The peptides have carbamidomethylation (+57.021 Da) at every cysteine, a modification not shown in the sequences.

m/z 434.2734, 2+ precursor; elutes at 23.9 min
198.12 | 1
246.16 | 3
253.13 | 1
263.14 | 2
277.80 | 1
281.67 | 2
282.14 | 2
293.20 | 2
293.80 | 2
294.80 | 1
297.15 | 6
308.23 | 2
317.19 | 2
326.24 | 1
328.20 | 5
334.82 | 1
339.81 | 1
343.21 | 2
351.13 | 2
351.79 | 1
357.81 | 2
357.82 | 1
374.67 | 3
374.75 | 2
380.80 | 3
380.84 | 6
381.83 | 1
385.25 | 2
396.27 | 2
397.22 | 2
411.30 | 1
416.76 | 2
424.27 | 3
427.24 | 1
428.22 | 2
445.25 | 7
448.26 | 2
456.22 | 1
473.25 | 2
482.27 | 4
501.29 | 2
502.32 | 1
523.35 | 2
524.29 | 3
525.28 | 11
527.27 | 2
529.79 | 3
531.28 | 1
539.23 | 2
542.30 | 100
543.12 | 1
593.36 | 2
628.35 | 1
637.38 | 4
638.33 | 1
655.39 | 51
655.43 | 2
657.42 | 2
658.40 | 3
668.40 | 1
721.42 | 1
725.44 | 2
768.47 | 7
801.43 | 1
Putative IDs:
- VILPQAAR, very high, 99%
Modified residues: none | Molecular formula: C39H70N12O10 | Precursor error: -1.8 ppm | Explained intensity: 66% | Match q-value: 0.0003 | Source protein: Cystine transport system permease protein (CCNA_01507, A0A0H3C842) | Organism: Caulobacter vibrioides | Precursor neutral mass: 866.532 Da
Fragment annotation:
198.12 | 1 [?]
246.16 | 3 [y2]
253.13 | 1 [?]
263.14 | 2 [y5-NH3 2+]
277.80 | 1 [?]
281.67 | 2 [?]
282.14 | 2 [?]
293.20 | 2 [?]
293.80 | 2 [?]
294.80 | 1 [?]
297.15 | 6 [internal-PQA]
308.23 | 2 [b3-H2O]
317.19 | 2 [y3]
326.24 | 1 [b3]
328.20 | 5 [?]
334.82 | 1 [?]
339.81 | 1 [?]
343.21 | 2 [?]
351.13 | 2 [?]
351.79 | 1 [?]
357.81 | 2 [?]
357.82 | 1 [?]
374.67 | 3 [?]
374.75 | 2 [?]
380.80 | 3 [?]
380.84 | 6 [?]
381.83 | 1 [?]
385.25 | 2 [?]
396.27 | 2 [?]
397.22 | 2 [?]
411.30 | 1 [?]
416.76 | 2 [?]
424.27 | 3 [?]
427.24 | 1 [y4-H2O]
428.22 | 2 [y4-NH3]
445.25 | 7 [y4]
448.26 | 2 [?]
456.22 | 1 [?]
473.25 | 2 [?]
482.27 | 4 [?]
501.29 | 2 [?]
502.32 | 1 [?]
523.35 | 2 [?]
524.29 | 3 [?]
525.28 | 11 [y5-NH3]
527.27 | 2 [?]
529.79 | 3 [?]
531.28 | 1 [?]
539.23 | 2 [?]
542.30 | 100 [y5]
543.12 | 1 [?]
593.36 | 2 [?]
628.35 | 1 [?]
637.38 | 4 [?]
638.33 | 1 [?]
655.39 | 51 [y6]
655.43 | 2 [?]
657.42 | 2 [?]
658.40 | 3 [?]
668.40 | 1 [?]
721.42 | 1 [?]
725.44 | 2 [?]
768.47 | 7 [y7]
801.43 | 1 [?]

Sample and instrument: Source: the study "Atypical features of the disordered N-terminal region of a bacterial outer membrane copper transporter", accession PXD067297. Sample: Caulobacter vibrioides NA1000. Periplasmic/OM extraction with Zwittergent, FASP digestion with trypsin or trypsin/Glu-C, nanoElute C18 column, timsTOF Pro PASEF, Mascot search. Experimental condition: strain: NA1000; medium: PYE. Cleavage enzyme: trypsin. The instrument was timsTOF Pro.